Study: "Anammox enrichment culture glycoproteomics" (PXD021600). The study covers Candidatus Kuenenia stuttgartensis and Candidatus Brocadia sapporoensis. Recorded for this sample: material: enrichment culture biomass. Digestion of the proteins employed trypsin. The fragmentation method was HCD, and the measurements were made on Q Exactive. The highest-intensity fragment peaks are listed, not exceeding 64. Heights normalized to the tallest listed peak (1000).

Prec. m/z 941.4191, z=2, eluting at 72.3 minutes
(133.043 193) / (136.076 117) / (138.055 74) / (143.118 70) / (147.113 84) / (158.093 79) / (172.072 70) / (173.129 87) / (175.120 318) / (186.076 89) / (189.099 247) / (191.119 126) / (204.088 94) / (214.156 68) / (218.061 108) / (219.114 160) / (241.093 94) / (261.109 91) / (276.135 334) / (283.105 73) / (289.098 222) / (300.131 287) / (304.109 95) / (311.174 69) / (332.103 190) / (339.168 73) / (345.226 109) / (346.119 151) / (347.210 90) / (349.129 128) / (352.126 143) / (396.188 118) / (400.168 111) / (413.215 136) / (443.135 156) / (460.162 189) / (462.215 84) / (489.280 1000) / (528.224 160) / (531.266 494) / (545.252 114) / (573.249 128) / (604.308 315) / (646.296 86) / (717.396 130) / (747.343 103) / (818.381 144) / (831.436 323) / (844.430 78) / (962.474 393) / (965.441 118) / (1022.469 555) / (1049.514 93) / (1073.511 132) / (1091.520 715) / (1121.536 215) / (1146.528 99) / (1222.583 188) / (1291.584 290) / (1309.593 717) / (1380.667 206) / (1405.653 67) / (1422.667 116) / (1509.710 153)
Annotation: 175.120 is y1, 345.226 is y3, 489.280 is y5, 604.308 is y6, 717.396 is y7, 831.436 is y8, 962.474 is y9, 1091.520 is y10, 1309.593 is y11, 1422.667 is y12, 172.072 is b3, 332.103 is b4, 460.162 is b5, 573.249 is b6, 158.093 is y1-NH3, 1073.511 is y10-H2O, 1291.584 is y11-H2O, 646.296 is y11-H2O++, 1405.653 is y12-NH3, 443.135 is b5-NH3, 304.109 is a4, 545.252 is a6, 218.061 is internal-GC(cam), 289.098 is internal-C(cam)Q, 346.119 is internal-GC(cam)Q, 133.043 is Imm-C(cam)
Putative IDs:
1. GGGC(cam)QIW(diox)EMNIDGSGLR: 90%
Formula: C76H120N24O28S2 | Precursor error: +4.8 ppm | Intensity explained: 53% | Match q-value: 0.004 | From protein: Hydrazine synthase subunit alpha (kuste2861, Q1Q0T2) | Taxon: Kuenenia stuttgartiensis | Precursor neutral mass: 1880.824 Da